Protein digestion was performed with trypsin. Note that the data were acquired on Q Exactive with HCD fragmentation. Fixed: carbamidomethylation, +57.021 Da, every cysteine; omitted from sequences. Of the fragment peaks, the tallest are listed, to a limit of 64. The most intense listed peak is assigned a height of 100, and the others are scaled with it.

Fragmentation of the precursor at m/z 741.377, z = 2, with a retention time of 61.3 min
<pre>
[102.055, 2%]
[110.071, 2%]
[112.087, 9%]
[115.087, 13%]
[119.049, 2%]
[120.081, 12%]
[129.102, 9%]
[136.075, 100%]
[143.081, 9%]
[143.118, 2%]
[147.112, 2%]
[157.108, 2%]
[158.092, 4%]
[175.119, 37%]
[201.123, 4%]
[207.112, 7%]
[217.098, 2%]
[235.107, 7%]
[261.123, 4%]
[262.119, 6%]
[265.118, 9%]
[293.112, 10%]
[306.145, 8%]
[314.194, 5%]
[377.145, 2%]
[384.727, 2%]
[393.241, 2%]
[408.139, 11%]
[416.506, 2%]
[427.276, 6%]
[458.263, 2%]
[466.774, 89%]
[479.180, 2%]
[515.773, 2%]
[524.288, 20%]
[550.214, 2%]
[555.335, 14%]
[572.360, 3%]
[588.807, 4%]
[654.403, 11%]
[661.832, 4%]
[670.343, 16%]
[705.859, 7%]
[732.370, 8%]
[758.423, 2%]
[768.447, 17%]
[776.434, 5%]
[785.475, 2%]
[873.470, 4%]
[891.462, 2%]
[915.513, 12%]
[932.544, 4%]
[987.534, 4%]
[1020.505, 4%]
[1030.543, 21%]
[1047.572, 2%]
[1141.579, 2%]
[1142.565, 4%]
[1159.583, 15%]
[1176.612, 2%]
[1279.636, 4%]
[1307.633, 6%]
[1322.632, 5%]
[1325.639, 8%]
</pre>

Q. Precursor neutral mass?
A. The m/z less the proton mass (1.00728), all multiplied by 2, is 1480.739 Da.

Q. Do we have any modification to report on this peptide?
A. Modifications to report: none.

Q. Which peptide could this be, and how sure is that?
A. {"AAYEDFNVQLRR": "99%"}

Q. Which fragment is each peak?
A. 175.119 -> y1, 572.360 -> y4, 785.475 -> y6, 393.241 -> y6++, 932.544 -> y7, 466.774 -> y7++, 1047.572 -> y8, 524.288 -> y8++, 1176.612 -> y9, 588.807 -> y9++, 670.343 -> y10++, 705.859 -> y11++, 143.081 -> b2, 306.145 -> b3, 550.214 -> b5, 1307.633 -> b11, 157.108 -> y1-H2O, 158.092 -> y1-NH3, 314.194 -> y2-NH3, 427.276 -> y3-NH3, 555.335 -> y4-NH3, 654.403 -> y5-NH3, 768.447 -> y6-NH3, 384.727 -> y6-NH3++, 915.513 -> y7-NH3, 458.263 -> y7-NH3++, 1030.543 -> y8-NH3, 515.773 -> y8-NH3++, 1159.583 -> y9-NH3, 661.832 -> y10-NH3++, 115.087 -> a2, 1279.636 -> a11, 732.370 -> prec-H2O++, 207.112 -> internal AY-CO, 235.107 -> internal AY, 262.119 -> internal FN, 265.118 -> internal YE-CO, 293.112 -> internal YE, 377.145 -> internal DFN, 408.139 -> internal YED, 479.180 -> internal AYED, 102.055 -> E immonium, 112.087 -> R-NH3 immonium, 120.081 -> F immonium, 136.075 -> Y immonium